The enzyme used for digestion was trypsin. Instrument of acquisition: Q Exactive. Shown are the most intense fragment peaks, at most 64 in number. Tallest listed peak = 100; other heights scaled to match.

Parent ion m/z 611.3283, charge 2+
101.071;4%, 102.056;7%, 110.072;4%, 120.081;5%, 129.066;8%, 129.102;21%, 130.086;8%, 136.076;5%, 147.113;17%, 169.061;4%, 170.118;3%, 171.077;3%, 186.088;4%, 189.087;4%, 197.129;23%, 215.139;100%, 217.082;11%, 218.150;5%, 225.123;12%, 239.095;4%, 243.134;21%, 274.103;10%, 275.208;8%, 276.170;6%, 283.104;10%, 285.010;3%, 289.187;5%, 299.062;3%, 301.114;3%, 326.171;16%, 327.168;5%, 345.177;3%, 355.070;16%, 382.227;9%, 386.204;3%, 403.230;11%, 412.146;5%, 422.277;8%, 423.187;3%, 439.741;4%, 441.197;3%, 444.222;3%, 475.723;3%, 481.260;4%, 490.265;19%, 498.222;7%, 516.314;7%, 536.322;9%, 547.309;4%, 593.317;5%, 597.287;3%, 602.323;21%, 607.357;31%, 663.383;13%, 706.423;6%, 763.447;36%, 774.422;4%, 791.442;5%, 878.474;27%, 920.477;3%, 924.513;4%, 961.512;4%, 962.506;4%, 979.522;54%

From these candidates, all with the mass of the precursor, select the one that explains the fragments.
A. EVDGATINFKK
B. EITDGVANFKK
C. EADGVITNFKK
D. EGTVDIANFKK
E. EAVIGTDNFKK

Candidate B: EITDGVANFKK.

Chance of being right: 0.99
Peak labels: {"147.113": "y(1)+", "275.208": "y(2)+", "422.277": "y(3)+", "536.322": "y(4)+", "607.357": "y(5)+", "706.423": "y(6)+", "763.447": "y(7)+", "382.227": "y(7)++", "878.474": "y(8)+", "439.741": "y(8)++", "979.522": "y(9)+", "490.265": "y(9)++", "243.134": "b(2)+", "129.102": "y(1)-H2O+", "130.086": "y(1)-NH3+", "961.512": "y(9)-H2O+", "481.260": "y(9)-H2O++", "225.123": "b(2)-H2O+", "326.171": "b(3)-H2O+", "441.197": "b(4)-H2O+", "498.222": "b(5)-H2O+", "597.287": "b(6)-H2O+", "102.056": "a(1)+", "215.139": "a(2)+", "602.323": "precursor-H2O++", "186.088": "int. AN", "189.087": "int. TD-CO", "217.082": "int. TD", "274.103": "int. TDG", "276.170": "int. FK", "120.081": "F immonium"}